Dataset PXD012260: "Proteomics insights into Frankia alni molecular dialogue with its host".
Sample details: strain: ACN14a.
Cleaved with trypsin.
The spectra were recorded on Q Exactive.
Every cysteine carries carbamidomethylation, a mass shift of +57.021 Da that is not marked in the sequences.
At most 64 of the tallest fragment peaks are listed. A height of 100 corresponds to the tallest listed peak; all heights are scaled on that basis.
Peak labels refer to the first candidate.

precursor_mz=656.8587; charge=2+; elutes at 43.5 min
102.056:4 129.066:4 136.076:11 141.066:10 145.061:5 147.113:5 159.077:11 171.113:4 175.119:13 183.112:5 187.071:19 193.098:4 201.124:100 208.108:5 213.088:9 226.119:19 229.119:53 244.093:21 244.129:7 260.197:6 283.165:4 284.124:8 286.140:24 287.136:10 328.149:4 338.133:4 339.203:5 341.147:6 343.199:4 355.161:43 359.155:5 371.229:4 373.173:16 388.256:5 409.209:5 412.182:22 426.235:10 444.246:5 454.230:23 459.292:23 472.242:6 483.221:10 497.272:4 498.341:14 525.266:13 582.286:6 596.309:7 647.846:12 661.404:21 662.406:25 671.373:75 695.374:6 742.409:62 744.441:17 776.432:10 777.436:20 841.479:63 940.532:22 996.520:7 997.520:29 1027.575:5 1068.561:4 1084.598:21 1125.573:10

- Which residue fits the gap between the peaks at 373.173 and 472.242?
  The separation is 99.069, consistent with valine (V) at residue mass 99.068.

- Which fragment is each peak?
  a2 (201.12), y6 (671.37), y8 (841.48), y7 (742.41), b2 (229.12), b4-H2O (355.16), b3 (286.14), y4 (459.29), b5-H2O (454.23), int(PDAQ) (412.18), y11 (1084.60), int(GSV-H2O) (226.12), b4 (373.17), int(PDAQI) (525.27), int(PD) (213.09), int(APD) (284.12), int(GSV) (244.13), b5 (472.24), y2 (260.20), y10 (1027.58), y1 (147.11), y3 (388.26), a5 (444.25), int(GS) (145.06), int(GSVV) (343.20), y3-NH3 (371.23), int(IG) (171.11)

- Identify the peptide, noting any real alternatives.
  - DIGSVVAPDAQIK: 0.99
Likely also present: GEGAGYDYPILR [z=2] - y1 (175.12), b2 (187.07), b3 (244.09), y4 (498.34), y5 (661.40), y6 (776.43), y8 (996.52)